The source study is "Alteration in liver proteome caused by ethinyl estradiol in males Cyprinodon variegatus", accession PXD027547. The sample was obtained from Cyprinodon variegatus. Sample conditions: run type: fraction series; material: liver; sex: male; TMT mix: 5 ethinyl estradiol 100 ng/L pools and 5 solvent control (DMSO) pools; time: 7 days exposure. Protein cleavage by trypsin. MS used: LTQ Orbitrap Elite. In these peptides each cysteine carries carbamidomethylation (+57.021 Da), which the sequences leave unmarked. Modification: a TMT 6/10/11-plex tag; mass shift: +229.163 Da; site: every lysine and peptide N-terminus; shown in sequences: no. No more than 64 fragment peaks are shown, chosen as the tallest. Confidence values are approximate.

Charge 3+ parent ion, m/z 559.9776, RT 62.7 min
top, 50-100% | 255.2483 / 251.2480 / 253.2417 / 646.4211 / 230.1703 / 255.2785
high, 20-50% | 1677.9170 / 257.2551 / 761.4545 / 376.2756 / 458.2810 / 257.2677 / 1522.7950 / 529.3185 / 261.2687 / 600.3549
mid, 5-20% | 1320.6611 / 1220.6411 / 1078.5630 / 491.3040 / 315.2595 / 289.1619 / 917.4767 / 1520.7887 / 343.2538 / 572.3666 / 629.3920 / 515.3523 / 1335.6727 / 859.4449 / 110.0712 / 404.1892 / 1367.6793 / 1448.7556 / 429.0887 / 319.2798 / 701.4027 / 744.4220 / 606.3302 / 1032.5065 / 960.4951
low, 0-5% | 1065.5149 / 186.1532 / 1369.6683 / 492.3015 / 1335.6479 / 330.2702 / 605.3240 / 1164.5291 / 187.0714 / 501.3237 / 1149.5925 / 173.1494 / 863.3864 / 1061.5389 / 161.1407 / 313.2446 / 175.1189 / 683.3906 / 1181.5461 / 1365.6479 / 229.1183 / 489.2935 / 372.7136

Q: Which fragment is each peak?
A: y1 +K 376.2756 | y4 +GGR 646.4211 | y8 1078.5630 | y10 +AA 1220.6411 | y11 +D 1335.6727 | b1 +L 343.2538 | b2 +D 458.2810 | b3 +A 529.3185 | b4 +A 600.3549 | b5 +T 701.4027 | b7 +TD 917.4767 | b8 +D 1032.5065 | y2-NH3 515.3523 | y3-NH3 572.3666 | y4-NH3 629.3920 | y5-NH3 744.4220 | y5-NH3^2+ 372.7136 | y6-NH3 859.4449 | y7-NH3 960.4951 | y8-NH3 1061.5389 | b5-H2O 683.3906 | a1 315.2595 | a3 501.3237 | parent 1677.9170 | intact tag 230.1703

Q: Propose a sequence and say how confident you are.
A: LDAATTDDGGRK
Confidence: near certain

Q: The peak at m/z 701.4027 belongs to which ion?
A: At m/z 701.4027: b5, corresponding to the first 5 residues (LDAAT), charge 1+.

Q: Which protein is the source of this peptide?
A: Hemopexin (A0A3Q2CMJ7), residues 247 to 258 (not unique: other genes encoding it, 1).

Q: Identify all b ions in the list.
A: b1, b2, b3, b4, b5, b7 and b8.

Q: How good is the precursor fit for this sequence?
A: The calculated value is m/z 559.9772, and the resulting error is +0.6 ppm.